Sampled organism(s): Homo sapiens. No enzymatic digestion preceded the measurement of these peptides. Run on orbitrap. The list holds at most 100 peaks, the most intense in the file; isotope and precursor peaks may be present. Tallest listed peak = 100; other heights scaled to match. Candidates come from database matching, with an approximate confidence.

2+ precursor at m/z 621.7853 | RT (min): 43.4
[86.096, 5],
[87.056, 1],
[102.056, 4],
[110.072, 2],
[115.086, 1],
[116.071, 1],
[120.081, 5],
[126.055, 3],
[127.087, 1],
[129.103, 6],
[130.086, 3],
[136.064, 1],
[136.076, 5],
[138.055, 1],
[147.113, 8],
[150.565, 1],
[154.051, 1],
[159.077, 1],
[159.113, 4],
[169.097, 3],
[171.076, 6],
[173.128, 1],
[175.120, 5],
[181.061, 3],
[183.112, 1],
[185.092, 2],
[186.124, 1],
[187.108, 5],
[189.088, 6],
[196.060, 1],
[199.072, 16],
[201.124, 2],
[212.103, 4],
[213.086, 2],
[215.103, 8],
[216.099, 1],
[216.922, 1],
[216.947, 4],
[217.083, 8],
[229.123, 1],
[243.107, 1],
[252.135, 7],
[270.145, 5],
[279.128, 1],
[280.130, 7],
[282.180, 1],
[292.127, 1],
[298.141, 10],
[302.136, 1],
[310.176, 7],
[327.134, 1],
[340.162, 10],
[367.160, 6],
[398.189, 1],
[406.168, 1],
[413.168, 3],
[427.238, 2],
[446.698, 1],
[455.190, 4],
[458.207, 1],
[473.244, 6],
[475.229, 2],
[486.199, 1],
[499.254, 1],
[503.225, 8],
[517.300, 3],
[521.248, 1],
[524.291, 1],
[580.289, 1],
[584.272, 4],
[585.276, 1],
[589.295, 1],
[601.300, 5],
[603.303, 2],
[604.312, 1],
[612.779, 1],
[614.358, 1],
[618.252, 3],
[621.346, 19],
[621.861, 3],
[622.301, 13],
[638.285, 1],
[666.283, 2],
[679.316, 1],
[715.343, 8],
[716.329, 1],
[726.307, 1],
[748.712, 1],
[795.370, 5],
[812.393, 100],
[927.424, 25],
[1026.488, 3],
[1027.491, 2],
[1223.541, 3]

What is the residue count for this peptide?
Residues: 10.

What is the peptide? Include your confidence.
ESVDPNQYYK, confident, 99%

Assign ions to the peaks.
87.056 [imm N] | 102.056 [a1] | 129.103 [y1-H2O] | 130.086 [y1-NH3] | 136.076 [imm Y] | 147.113 [y1] | 159.113 [int SV-CO] | 169.097 [int SV-H2O] | 185.092 [int DP-CO] | 187.108 [int SV] | 189.088 [a2] | 199.072 [b2-H2O] | 212.103 [int PN] | 213.086 [int DP] | 215.103 [int VD] | 217.083 [b2] | 292.127 [int QY] | 298.141 [b3-H2O] | 302.136 [int SVD] | 310.176 [y2] | 327.134 [int YY] | 340.162 [int PNQ] | 398.189 [y6-NH3^2+] | 413.168 [b4-H2O] | 455.190 [int DPNQ] | 473.244 [y3] | 503.225 [int PNQY] | 584.272 [y4-NH3] | 585.276 [y4-NH3 isotope] | 601.300 [y4] | 612.779 [precursor-H2O^2+] | 715.343 [y5] | 795.370 [y6-NH3] | 812.393 [y6] | 927.424 [y7] | 1026.488 [y8] | 1027.491 [y8 isotope]

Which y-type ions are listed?
y1, y2, y3, y4, y5, y6, y7 and y8.

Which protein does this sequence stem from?
Lysine--tRNA ligase (KARS1, Q15046), residues 69 to 78.